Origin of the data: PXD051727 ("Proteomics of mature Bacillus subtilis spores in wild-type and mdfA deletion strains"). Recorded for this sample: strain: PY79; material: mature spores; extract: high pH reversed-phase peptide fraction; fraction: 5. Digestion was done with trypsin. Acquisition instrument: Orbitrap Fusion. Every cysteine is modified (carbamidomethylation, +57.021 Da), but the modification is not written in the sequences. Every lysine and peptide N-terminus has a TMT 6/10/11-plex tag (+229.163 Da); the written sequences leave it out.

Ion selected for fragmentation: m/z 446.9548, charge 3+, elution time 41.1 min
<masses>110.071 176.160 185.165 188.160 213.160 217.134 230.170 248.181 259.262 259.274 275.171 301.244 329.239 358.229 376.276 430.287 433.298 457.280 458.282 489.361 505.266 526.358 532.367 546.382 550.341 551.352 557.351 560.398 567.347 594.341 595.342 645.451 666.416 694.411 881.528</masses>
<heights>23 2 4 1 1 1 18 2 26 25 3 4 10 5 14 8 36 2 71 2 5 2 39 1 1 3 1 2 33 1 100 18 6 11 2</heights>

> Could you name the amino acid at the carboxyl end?
K, lysine.

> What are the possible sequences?
VEHVIVGK
Estimated confidence: confident, 99%

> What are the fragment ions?
- 595.342: b3
- 458.282: b2
- 532.367: y3
- 433.298: y2
- 567.347: a3
- 110.071: Imm-H
- 230.170: cleaved tag
- 645.451: y4
- 376.276: y1
- 694.411: b4
- 329.239: b1
- 430.287: a2
- 666.416: a4
- 185.165: internal-VI-CO
- 301.244: a1
- 213.160: internal-VI

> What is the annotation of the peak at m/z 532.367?
The peak at m/z 532.367 belongs to y3, i.e. the last 3 residues (VGK), charge 1+.

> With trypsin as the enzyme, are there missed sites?
No.

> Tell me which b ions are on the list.
b1, b2, b3 and b4.

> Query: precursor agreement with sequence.
That is an error of -0.8 ppm, since the calculated m/z is 446.9552.